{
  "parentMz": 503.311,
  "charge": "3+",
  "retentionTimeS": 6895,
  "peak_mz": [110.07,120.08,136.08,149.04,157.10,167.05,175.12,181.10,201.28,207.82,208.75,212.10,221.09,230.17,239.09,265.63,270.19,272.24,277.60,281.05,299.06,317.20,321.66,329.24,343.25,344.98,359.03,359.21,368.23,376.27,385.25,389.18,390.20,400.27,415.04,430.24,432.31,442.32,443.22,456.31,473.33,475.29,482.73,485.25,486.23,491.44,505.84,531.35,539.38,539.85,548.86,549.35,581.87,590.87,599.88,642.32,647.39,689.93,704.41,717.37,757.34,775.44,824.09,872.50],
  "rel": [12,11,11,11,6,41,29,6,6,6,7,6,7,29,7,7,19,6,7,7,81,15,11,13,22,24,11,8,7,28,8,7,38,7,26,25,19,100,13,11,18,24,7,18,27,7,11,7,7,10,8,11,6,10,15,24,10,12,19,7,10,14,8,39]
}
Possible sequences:
#1 [TMT6plex]-VLPPPAGYVPIR, near certain, 99%
Modifications: a TMT 6/10/11-plex tag on the N-terminus; Calculated mass: 1506.9125 Da; Share of listed intensity explained: 33%; Source protein: Splicing factor 3b subunit 1 (SF3B1, A0ABI7YAB4); Taxon: Felis catus; Residues the ladder does not order: Y8-V9, P10-I11
Fragment assignments: y1 (175.12), y3 (385.25), y5 (647.39), y6 (704.41), y7 (775.44), y8 (872.50), b1 (329.24), b2 (442.32), b3 (539.38), y2-H2O (270.19), y3-NH3 (368.23), PAGY internal (389.18), PPAGY internal (486.23), imm. Y (136.08), whole tag (230.17)

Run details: Biological source: Felis catus. Recorded for this sample: material: kidney medulla. Cleavage enzyme: trypsin. The peptides were measured on Orbitrap Fusion Lumos.